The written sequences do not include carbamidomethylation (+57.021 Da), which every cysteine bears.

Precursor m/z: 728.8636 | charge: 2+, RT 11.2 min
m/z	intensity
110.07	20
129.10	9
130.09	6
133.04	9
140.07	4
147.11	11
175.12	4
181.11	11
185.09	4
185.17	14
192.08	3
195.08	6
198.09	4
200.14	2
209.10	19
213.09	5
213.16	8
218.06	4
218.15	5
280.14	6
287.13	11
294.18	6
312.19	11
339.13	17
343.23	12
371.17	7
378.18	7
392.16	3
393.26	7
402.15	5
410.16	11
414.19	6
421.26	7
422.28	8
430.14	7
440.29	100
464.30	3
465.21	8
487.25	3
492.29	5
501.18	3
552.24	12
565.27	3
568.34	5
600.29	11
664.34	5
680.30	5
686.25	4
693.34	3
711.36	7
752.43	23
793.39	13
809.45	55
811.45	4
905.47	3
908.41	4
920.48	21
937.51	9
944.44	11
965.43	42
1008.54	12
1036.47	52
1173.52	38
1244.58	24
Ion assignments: 147.11: y1 +K, 218.15: y2 +A, 378.18: y3 +C, 465.21: y4 +S, 552.24: y5 +S, 680.30: y6 +Q, 793.39: y7 +L, 908.41: y8 +D, 965.43: y9 +G, 1036.47: y10 +A, 1173.52: y11 +H, 1244.58: y12 +A, 213.16: b2 +VI, 421.26: b4 +AH, 492.29: b5 +A, 664.34: b7 +GD, 905.47: b9 +LQ, 129.10: y1-18, 130.09: y1-17, 200.14: y2-18, 185.17: a2, 464.30: a5, 280.14: int(AHA), 110.07: imm(H), 133.04: imm(C(cam))
Assignment: VIAHAGDLQSSCAK
Estimated probability: 0.99
Other possibilities: none found
Formula: C60H101N19O21S
Monoisotopic mass: 1455.7140 Da
Mass error: -0.9 ppm
Intensity explained: 41%
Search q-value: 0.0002
Protein match: Pyruvate carboxylase (412876, A0A7M7H120)
Taxon: Apis mellifera
Observed mass: 1455.713 Da

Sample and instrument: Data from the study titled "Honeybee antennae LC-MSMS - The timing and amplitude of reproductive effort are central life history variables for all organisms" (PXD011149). The sample originates from Apis mellifera. Digestion enzyme: trypsin. Instrument for these spectra: Q Exactive.